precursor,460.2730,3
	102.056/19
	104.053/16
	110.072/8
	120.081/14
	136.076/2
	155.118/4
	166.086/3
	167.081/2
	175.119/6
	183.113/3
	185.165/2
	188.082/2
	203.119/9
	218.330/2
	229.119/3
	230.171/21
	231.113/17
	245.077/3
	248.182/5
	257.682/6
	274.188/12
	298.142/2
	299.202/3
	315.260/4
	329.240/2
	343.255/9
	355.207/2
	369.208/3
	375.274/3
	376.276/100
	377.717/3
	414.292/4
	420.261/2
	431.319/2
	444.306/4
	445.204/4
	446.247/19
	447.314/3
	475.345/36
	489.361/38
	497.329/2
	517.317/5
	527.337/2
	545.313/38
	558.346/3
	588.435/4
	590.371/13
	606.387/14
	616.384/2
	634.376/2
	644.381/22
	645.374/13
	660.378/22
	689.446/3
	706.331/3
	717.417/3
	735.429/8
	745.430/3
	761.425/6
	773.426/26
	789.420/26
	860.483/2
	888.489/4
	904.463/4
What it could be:
  (tmt)-SEVVEMVK(tmt), probability 0.99
Elemental formula: C55[13C]8H109N11[15N]2O18S; Calculated monoisotopic mass: 1377.7943 Da; Mass error: +2.1 ppm; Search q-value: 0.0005; Precursor neutral mass: 1377.797 Da
Annotation: y1 376.276, y2 475.345, y3 606.387, y4 735.429, b2 446.247, b3 545.313, b4 644.381, b5 773.426, b6 904.463, y4-H2O 717.417, a3 517.317, a4 616.384, a5 745.430, int. EV 229.119, imm(E) 102.056, imm(M) 104.053, cleaved tag 230.171

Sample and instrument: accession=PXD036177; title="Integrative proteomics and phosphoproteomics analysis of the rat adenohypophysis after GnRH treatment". organism=Rattus norvegicus. Sample conditions: material: adenohypophysis; multiplexed conditions: negative control and GnRH (gonadorelin) treated. Proteins were digested with trypsin. Recorded with HCD fragmentation (instrument: Q Exactive HF).